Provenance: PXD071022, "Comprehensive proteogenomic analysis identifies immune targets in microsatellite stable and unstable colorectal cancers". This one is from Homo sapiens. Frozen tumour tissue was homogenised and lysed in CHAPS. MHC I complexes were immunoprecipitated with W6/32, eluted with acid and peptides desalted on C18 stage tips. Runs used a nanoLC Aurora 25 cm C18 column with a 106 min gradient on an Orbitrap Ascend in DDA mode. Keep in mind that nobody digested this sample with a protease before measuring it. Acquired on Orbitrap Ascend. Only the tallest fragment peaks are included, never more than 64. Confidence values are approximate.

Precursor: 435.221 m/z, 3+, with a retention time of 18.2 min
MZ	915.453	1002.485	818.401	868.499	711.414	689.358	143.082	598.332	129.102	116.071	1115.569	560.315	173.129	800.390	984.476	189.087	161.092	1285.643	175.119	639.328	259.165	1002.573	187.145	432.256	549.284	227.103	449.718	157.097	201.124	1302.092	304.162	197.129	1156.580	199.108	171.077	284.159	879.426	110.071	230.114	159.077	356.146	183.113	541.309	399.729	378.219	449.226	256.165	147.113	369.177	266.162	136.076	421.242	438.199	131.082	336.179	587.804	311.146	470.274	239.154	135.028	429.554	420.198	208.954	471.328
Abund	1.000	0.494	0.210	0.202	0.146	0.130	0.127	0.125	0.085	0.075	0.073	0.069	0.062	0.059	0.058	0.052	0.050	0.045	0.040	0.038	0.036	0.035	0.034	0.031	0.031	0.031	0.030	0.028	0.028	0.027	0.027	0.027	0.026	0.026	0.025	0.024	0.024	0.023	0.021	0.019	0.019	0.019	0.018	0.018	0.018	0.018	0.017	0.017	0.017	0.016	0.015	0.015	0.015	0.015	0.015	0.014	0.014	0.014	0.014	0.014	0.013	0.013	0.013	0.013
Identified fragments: 161.092: a2 | 171.077: b2-H2O | 173.129: int. LS-CO | 175.119: y1 | 183.113: int. LS-H2O | 189.087: b2 | 199.108: int. PE-CO | 201.124: int. LS | 227.103: int. PE | 284.159: b3-H2O | 304.162: y2 | 336.179: y5-H2O(2+) | 356.146: int. PEE | 432.256: y3 | 449.226: y7-H2O(2+) | 449.718: y7-NH3(2+) | 549.284: y9-H2O(2+) | 560.315: y4 | 689.358: y5 | 800.390: y6-H2O | 818.401: y6 | 915.453: y7 | 984.476: y8-H2O | 1002.485: y8 | 1115.569: y9
Ranking:
* STLSPEEQKER (0.99)
PTMs: none | Calculated monoisotopic mass: 1302.6416 Da | Cleavages seen: 9 of 10 | Protein: Splicing factor 3B subunit 1 (SF3B1, O75533) | Taxon: Homo sapiens | Neutral mass: 1302.641 Da
Looks chimeric with: ASLGASVHK, charge 2, m/z 435.25; its peaks: 147.113: y1 | 159.077: b2 | 470.274: y4 | 541.309: y5 | 598.332: y6 | 711.414: y7